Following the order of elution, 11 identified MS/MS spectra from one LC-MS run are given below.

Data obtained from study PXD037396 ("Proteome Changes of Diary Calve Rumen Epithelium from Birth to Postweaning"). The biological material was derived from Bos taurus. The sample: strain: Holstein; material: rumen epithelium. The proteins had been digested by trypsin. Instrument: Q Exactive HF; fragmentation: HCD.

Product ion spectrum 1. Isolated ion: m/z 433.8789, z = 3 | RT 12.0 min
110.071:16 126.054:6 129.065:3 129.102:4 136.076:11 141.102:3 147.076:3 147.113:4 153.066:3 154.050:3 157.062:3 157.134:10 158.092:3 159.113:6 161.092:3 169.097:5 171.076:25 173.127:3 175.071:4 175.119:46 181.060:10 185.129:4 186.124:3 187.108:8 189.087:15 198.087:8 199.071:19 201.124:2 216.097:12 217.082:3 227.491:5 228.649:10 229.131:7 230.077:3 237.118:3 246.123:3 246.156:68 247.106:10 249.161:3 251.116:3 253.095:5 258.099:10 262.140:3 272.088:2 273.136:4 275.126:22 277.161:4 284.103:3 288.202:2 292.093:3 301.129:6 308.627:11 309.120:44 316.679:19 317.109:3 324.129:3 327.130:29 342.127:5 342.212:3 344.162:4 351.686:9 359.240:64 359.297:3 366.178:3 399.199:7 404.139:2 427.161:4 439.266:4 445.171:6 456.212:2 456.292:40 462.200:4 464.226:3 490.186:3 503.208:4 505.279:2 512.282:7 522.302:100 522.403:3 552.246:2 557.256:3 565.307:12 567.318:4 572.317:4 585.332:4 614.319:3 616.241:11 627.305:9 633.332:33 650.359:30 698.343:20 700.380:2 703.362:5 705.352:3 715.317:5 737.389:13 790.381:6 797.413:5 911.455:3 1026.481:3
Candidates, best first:
#1 VSSDNVADLHDK - strong, 90%
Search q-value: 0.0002
Taxon: Bos taurus
Stretches of unproven order: V1-S2
Fragment matches:
m/z 147.11: y1
m/z 262.14: y2
m/z 399.20: y3
m/z 512.28: y4
m/z 627.31: y5
m/z 698.34: y6
m/z 797.41: y7
m/z 911.46: y8
m/z 1026.48: y9
m/z 557.26: y10++
m/z 187.11: b2
m/z 503.21: b5
m/z 129.10: y1-H2O
m/z 169.10: b2-H2O
m/z 159.11: a2
m/z 110.07: H immonium

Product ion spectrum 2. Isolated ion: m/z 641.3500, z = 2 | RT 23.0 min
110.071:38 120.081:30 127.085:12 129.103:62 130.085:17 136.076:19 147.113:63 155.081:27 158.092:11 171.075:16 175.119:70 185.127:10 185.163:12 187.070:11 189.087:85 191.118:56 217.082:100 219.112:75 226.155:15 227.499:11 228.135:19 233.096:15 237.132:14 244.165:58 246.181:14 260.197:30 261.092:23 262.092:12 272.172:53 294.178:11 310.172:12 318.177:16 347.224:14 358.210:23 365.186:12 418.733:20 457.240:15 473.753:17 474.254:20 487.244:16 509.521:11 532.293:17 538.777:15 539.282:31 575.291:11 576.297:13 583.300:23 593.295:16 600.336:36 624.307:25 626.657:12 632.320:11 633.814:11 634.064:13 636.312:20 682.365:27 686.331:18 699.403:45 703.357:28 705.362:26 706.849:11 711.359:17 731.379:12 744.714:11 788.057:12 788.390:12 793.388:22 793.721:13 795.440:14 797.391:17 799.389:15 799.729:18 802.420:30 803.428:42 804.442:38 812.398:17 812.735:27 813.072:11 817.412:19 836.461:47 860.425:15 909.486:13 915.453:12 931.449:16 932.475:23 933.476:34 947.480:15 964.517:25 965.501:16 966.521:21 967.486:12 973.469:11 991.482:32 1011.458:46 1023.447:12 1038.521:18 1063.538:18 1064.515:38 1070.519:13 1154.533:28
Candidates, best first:
#1 AFVQHVLENPK - very strong, 99%
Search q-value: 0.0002
Taxon: Bos taurus
Stretches of unproven order: A1-F2
Fragment matches:
m/z 147.11: y1
m/z 244.17: y2
m/z 358.21: y3
m/z 487.24: y4
m/z 600.34: y5
m/z 699.40: y6
m/z 836.46: y7
m/z 418.73: y7++
m/z 964.52: y8
m/z 532.29: y9++
m/z 219.11: b2
m/z 318.18: b3
m/z 583.30: b5
m/z 682.37: b6
m/z 795.44: b7
m/z 1038.52: b9
m/z 129.10: y1-H2O
m/z 130.09: y1-NH3
m/z 226.16: y2-H2O
m/z 947.48: y8-NH3
m/z 473.75: y8-H2O++
m/z 474.25: y8-NH3++
m/z 191.12: a2
m/z 110.07: H immonium
m/z 120.08: F immonium

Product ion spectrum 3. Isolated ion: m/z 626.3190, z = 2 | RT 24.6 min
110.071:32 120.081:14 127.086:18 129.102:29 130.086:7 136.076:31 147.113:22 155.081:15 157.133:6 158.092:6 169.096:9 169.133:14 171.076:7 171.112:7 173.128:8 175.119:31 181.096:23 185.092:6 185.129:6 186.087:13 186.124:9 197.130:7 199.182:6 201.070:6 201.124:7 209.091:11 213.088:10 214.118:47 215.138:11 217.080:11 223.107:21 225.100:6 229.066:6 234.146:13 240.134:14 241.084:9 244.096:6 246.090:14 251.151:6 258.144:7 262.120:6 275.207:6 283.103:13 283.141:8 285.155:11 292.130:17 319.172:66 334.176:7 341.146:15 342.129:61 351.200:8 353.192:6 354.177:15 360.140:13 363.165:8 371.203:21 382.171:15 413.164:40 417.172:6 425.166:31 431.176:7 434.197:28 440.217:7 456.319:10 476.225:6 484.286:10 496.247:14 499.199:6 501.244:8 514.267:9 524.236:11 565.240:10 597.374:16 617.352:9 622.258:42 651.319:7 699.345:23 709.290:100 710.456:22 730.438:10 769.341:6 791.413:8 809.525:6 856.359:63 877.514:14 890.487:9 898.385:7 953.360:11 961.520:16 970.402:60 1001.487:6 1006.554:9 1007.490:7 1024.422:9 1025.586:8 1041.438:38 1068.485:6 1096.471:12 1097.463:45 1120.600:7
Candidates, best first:
#1 MNEFLENVKK - strong, 90%
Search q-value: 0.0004
Taxon: Bos taurus
Stretches of unproven order: L5-V8
Fragment matches:
m/z 147.11: y1
m/z 275.21: y2
m/z 730.44: y6
m/z 877.51: y7
m/z 1006.55: y8
m/z 1120.60: y9
m/z 246.09: b2
m/z 129.10: y1-H2O
m/z 130.09: y1-NH3
m/z 229.07: b2-NH3
m/z 120.08: F immonium
Probably mixed in: EPTDVIIIHSK, charge 2, m/z 626.35; its peaks: y2 234.15, y3 371.20, y4 484.29, y5 597.37, y6 710.46, y7 809.53

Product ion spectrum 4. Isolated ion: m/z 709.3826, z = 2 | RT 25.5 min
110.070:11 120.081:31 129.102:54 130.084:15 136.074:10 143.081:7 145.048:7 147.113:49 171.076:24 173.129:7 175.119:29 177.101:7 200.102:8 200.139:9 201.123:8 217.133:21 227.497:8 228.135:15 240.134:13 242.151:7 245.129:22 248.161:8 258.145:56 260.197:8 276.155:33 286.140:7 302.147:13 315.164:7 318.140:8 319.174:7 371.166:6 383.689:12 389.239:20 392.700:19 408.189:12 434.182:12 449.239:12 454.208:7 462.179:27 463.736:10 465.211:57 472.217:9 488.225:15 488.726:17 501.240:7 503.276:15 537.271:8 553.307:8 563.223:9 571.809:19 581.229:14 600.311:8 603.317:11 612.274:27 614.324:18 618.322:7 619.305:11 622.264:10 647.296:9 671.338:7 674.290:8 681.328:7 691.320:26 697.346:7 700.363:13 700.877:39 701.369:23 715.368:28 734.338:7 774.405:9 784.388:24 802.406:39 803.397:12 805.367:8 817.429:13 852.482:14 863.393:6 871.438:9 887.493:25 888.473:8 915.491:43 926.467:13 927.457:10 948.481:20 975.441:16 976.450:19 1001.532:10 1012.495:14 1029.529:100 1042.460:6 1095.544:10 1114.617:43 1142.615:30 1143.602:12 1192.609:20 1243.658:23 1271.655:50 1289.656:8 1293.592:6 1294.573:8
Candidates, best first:
#1 RNETLTSLNLEK - very strong, 99%
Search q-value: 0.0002
Taxon: Bos taurus
Stretches of unproven order: R1-T4
Fragment matches:
m/z 147.11: y1
m/z 276.16: y2
m/z 389.24: y3
m/z 503.28: y4
m/z 501.24: b4
m/z 614.32: b5
m/z 715.37: b6
m/z 802.41: b7
m/z 915.49: b8
m/z 1029.53: b9
m/z 1142.62: b10
m/z 571.81: b10++
m/z 1271.66: b11
m/z 129.10: y1-H2O
m/z 130.08: y1-NH3
m/z 258.15: y2-H2O
m/z 1243.66: y11-H2O
m/z 784.39: b7-H2O
m/z 392.70: b7-H2O++
m/z 449.24: b8-H2O++
m/z 1012.50: b9-NH3
m/z 774.41: a7
m/z 887.49: a8
m/z 1001.53: a9
m/z 1114.62: a10
m/z 700.88: parent-NH3++
m/z 315.16: SLN internal

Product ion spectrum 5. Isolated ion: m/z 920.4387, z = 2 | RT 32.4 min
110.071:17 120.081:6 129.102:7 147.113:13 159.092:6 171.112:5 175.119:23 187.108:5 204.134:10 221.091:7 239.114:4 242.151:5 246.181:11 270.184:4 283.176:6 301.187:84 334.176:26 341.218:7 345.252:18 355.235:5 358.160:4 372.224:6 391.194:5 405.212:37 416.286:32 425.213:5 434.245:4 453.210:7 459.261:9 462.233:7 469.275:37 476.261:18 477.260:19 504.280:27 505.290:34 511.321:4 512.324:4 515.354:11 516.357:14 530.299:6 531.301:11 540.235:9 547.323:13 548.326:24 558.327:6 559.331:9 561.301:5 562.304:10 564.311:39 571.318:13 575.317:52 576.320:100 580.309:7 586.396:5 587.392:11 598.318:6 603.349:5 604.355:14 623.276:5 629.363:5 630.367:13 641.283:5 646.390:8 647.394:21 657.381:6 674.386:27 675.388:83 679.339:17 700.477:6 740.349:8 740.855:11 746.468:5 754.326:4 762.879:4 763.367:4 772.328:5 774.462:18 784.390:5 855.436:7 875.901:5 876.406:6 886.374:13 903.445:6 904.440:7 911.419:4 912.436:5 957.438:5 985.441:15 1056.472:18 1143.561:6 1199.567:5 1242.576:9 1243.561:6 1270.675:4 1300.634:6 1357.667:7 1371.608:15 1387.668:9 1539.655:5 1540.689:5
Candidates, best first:
#1 DVTHSTMNVAWEPAPGK - very strong, 99%
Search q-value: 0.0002
Taxon: Bos taurus
Stretches of unproven order: D1-H4
Fragment matches:
m/z 147.11: y1
m/z 204.13: y2
m/z 301.19: y3
m/z 372.22: y4
m/z 469.28: y5
m/z 598.32: y6
m/z 784.39: y7
m/z 855.44: y8
m/z 1300.63: y12
m/z 1387.67: y13
m/z 453.21: b4
m/z 540.24: b5
m/z 641.28: b6
m/z 772.33: b7
m/z 886.37: b8
m/z 985.44: b9
m/z 1056.47: b10
m/z 1371.61: b12
m/z 129.10: y1-H2O
m/z 283.18: y3-H2O
m/z 580.31: y6-H2O
m/z 623.28: b6-H2O
m/z 754.33: b7-H2O
m/z 187.11: a2
m/z 425.21: a4
m/z 957.44: a9
m/z 911.42: parent-H2O++
m/z 110.07: H immonium
m/z 159.09: W immonium

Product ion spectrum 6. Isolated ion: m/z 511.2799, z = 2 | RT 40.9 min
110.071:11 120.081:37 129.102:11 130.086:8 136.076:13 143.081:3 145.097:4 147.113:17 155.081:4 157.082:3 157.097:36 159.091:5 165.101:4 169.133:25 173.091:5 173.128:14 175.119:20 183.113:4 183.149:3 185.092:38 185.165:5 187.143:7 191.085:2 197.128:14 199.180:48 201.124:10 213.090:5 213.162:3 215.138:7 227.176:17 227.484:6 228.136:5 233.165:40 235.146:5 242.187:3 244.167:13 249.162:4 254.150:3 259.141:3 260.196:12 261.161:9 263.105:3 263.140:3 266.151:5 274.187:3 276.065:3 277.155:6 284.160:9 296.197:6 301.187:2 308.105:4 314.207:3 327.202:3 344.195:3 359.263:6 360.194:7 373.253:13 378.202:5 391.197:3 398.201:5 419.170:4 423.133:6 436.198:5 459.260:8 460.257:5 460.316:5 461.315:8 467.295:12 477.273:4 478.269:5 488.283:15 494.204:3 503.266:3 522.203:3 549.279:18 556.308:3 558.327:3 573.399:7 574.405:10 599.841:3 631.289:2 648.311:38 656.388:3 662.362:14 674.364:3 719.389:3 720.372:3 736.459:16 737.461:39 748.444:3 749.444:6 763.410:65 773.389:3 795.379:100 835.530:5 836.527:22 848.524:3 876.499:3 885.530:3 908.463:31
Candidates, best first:
#1 ILFC(cam)DVVR - very strong, 99%
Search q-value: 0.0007
Taxon: Bos taurus
Stretches of unproven order: none
Fragment matches:
m/z 175.12: y1
m/z 274.19: y2
m/z 373.25: y3
m/z 488.28: y4
m/z 648.31: y5
m/z 795.38: y6
m/z 908.46: y7
m/z 227.18: b2
m/z 631.29: b5-H2O
m/z 199.18: a2
m/z 423.13: FC(cam)D internal
m/z 522.20: FC(cam)DV internal
m/z 120.08: F immonium

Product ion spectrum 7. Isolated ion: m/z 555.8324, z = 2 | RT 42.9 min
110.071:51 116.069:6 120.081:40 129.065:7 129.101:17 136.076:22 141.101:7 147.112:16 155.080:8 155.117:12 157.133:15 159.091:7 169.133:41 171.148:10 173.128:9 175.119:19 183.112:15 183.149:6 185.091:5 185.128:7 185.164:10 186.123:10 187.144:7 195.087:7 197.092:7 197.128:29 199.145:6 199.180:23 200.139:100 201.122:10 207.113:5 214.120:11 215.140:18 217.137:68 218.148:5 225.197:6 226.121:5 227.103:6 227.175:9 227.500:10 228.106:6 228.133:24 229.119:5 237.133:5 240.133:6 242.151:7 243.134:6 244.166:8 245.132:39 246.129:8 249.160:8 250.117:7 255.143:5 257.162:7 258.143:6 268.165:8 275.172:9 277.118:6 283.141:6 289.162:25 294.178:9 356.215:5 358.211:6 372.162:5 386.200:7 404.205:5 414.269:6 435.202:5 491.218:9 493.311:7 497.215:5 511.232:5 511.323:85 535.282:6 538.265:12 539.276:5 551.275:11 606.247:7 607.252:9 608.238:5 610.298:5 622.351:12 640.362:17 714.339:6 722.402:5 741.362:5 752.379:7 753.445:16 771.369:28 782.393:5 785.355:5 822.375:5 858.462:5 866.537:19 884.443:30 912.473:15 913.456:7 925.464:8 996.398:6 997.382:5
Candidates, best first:
#1 IMLLEPPVAK - very strong, 99%
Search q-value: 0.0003
Taxon: Bos taurus
Stretches of unproven order: I1-M2, P7-V8
Fragment matches:
m/z 147.11: y1
m/z 218.15: y2
m/z 414.27: y4
m/z 511.32: y5
m/z 640.36: y6
m/z 753.45: y7
m/z 866.54: y8
m/z 245.13: b2
m/z 358.21: b3
m/z 129.10: y1-H2O
m/z 200.14: y2-H2O
m/z 201.12: y2-NH3
m/z 622.35: y6-H2O
m/z 217.14: a2
m/z 268.17: PVA internal
m/z 294.18: PPV internal
m/z 356.22: LLE internal

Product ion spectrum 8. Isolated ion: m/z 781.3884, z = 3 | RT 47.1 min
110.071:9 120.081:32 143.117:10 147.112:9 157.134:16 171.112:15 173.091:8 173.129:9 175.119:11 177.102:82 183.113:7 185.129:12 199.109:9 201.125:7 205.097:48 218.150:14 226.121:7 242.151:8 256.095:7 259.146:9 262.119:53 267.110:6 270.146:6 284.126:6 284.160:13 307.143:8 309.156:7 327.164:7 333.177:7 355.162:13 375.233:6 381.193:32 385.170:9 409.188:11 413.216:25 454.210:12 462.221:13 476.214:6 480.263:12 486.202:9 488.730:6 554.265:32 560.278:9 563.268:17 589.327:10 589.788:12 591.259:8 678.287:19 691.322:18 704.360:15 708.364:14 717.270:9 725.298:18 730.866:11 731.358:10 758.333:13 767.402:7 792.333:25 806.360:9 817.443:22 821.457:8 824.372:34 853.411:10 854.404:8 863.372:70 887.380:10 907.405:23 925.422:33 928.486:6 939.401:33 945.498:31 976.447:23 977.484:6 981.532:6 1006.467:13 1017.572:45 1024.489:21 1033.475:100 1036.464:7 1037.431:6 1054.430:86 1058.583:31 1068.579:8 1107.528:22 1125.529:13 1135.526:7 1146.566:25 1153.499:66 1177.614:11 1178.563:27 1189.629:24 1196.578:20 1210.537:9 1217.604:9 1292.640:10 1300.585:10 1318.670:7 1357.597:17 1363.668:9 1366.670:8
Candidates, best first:
#1 ALC(cam)NHEVTVTAIGIGDMFHEK - strong, 90%
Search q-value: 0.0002
Taxon: Bos taurus
Stretches of unproven order: A1-L2, C3-E6, H19-E20
Fragment matches:
m/z 147.11: y1
m/z 413.22: y3
m/z 560.28: y4
m/z 691.32: y5
m/z 806.36: y6
m/z 863.37: y7
m/z 976.45: y8
m/z 488.73: y8++
m/z 1033.48: y9
m/z 1146.57: y10
m/z 1217.60: y11
m/z 1318.67: y12
m/z 185.13: b2
m/z 725.30: b6
m/z 824.37: b7
m/z 925.42: b8
m/z 1024.49: b9
m/z 1125.53: b10
m/z 563.27: b10++
m/z 1196.58: b11
m/z 1366.67: b13
m/z 907.41: b8-H2O
m/z 454.21: b8-H2O++
m/z 1006.47: b9-H2O
m/z 1107.53: b10-H2O
m/z 554.27: b10-H2O++
m/z 1178.56: b11-H2O
m/z 589.79: b11-H2O++
m/z 1292.64: b12-NH3
m/z 157.13: a2
m/z 242.15: AIG internal
m/z 110.07: H immonium
m/z 120.08: F immonium
Probably mixed in: GFGFVDFNSEEDAK, charge 2, m/z 781.35; its peaks: b2 205.10, y2 218.15, b3 262.12, y3 333.18, b4 409.19, y4 462.22, y5 591.26, y7 792.33, y8 939.40, y9 1054.43, y10 1153.50, y12 1357.60

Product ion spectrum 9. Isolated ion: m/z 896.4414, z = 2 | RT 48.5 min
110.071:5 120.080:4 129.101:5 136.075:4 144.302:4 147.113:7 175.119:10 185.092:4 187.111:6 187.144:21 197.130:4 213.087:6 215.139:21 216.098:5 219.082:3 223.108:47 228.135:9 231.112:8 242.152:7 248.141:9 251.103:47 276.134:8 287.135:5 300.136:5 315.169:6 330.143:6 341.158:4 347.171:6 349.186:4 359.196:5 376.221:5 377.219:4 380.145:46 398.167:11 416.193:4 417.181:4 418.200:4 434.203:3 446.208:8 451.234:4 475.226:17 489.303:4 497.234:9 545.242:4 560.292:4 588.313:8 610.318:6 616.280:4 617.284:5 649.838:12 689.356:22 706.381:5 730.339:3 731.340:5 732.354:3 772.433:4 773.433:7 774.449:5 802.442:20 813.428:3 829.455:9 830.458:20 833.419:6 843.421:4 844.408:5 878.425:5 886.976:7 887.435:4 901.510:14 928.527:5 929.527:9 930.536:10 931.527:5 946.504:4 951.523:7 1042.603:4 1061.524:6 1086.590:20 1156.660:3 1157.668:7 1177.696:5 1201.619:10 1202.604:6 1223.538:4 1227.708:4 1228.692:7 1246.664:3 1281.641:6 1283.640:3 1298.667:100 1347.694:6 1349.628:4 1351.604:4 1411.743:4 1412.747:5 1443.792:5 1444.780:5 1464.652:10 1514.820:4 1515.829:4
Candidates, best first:
#1 TLLDC(cam)QDIENQLAMK - strong, 90%
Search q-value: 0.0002
Stretches of unproven order: T1-L2, C5-Q6, E9-L12, A13-M14
Fragment matches:
m/z 147.11: y1
m/z 349.19: y3
m/z 833.42: y7
m/z 946.50: y8
m/z 1061.52: y9
m/z 1349.63: y11
m/z 1464.65: y12
m/z 215.14: b2
m/z 731.34: b6
m/z 129.10: y1-H2O
m/z 197.13: b2-H2O
m/z 187.14: a2
m/z 887.44: parent-H2O++

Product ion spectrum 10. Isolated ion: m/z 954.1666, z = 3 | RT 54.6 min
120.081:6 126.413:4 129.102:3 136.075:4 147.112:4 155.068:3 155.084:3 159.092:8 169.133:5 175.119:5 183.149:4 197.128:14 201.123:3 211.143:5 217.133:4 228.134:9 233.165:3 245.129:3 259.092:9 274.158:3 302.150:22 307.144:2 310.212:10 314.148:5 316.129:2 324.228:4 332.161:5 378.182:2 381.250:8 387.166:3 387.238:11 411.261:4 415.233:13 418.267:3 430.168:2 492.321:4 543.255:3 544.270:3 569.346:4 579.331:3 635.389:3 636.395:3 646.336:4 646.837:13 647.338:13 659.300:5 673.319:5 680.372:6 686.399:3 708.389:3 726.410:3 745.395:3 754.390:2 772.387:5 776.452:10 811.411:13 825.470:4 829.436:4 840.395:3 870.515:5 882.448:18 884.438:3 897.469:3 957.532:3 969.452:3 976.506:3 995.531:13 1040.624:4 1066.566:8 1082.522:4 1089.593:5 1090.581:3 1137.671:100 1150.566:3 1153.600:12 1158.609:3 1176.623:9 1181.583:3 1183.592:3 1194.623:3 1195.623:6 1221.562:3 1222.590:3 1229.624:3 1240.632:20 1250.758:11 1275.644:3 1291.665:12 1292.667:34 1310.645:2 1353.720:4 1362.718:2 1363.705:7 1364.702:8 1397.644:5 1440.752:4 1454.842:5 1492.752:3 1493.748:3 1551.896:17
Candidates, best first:
#1 KSEKENIFLSPFSISSALAMTYLGAR - very strong, 99%
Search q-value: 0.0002
Stretches of unproven order: K1-K4, E5-I7, P11-F12, T21-A25
Fragment matches:
m/z 175.12: y1
m/z 680.37: y6
m/z 811.41: y7
m/z 882.45: y8
m/z 995.53: y9
m/z 1066.57: y10
m/z 1153.60: y11
m/z 1240.63: y12
m/z 1353.72: y13
m/z 1440.75: y14
m/z 1194.62: y22++
m/z 829.44: b7
m/z 976.51: b8
m/z 1089.59: b9
m/z 1176.62: b10
m/z 754.39: b13++
m/z 228.13: b4-H2O++
m/z 1158.61: b10-H2O
m/z 745.40: b13-H2O++
m/z 314.15: SPF-H2O internal
m/z 332.16: SPF internal
m/z 120.08: F immonium
m/z 136.08: Y immonium
Probably mixed in: EEVPGFIPGLAILQVGNR, charge 2, m/z 955.03; its peaks: b2 259.09, b6 659.30, b7 772.39, y8 870.52, y10 1040.62, y11 1137.67, y12 1250.76, y14 1454.84, y15 1551.90

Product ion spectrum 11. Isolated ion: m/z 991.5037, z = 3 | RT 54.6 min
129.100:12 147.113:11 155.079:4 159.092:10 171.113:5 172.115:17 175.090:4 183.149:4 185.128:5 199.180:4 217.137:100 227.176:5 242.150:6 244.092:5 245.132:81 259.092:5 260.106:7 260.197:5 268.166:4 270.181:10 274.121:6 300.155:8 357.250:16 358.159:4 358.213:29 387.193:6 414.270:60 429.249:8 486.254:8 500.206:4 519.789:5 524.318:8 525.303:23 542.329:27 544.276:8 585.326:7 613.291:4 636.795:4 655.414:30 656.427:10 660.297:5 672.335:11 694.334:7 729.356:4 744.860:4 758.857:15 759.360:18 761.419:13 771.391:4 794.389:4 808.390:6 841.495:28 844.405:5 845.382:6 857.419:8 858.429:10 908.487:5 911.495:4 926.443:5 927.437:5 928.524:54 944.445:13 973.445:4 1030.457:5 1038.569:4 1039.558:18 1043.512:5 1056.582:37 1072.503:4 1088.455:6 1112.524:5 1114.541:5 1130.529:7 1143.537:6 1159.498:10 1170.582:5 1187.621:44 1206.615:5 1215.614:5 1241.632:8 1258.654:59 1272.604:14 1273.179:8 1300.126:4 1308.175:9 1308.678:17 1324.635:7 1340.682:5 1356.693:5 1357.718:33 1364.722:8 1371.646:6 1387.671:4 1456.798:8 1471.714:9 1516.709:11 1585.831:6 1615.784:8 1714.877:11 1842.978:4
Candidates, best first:
#1 MLLADQGQSWKEEVVAMQSWLQGPLK - very strong, 99%
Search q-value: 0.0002
Stretches of unproven order: M1-L2, K11-E12
Fragment matches:
m/z 147.11: y1
m/z 260.20: y2
m/z 357.25: y3
m/z 414.27: y4
m/z 542.33: y5
m/z 655.41: y6
m/z 841.50: y7
m/z 928.52: y8
m/z 1056.58: y9
m/z 1187.62: y10
m/z 1258.65: y11
m/z 1357.72: y12
m/z 1456.80: y13
m/z 1585.83: y14
m/z 1842.98: y16
m/z 245.13: b2
m/z 358.21: b3
m/z 429.25: b4
m/z 544.28: b5
m/z 672.34: b6
m/z 729.36: b7
m/z 857.42: b8
m/z 944.45: b9
m/z 1130.53: b10
m/z 1387.67: b12
m/z 694.33: b12++
m/z 1516.71: b13
m/z 758.86: b13++
m/z 1615.78: b14
m/z 808.39: b14++
m/z 525.30: y5-NH3
m/z 911.50: y8-NH3
m/z 1038.57: y9-H2O
m/z 1039.56: y9-NH3
m/z 519.79: y9-H2O++
m/z 1170.58: y10-NH3
m/z 1241.63: y11-NH3
m/z 1340.68: y12-NH3
m/z 1206.62: y21-NH3++
m/z 926.44: b9-H2O
m/z 927.44: b9-NH3
m/z 1112.52: b10-H2O
m/z 1300.13: b23-NH3++
m/z 217.14: a2
m/z 171.11: VA internal
m/z 185.13: LA internal
m/z 199.18: LL-CO internal
m/z 227.18: LL internal
m/z 242.15: LQ internal
m/z 244.09: DQ internal
m/z 259.09: EE internal
m/z 260.11: MQ internal
m/z 268.17: GPL internal
m/z 270.18: VVA internal
m/z 274.12: SW internal
m/z 300.16: LAD internal
m/z 358.16: EEV internal
m/z 486.25: KEEV internal
m/z 159.09: W immonium
m/z 759.36: b13++ 13C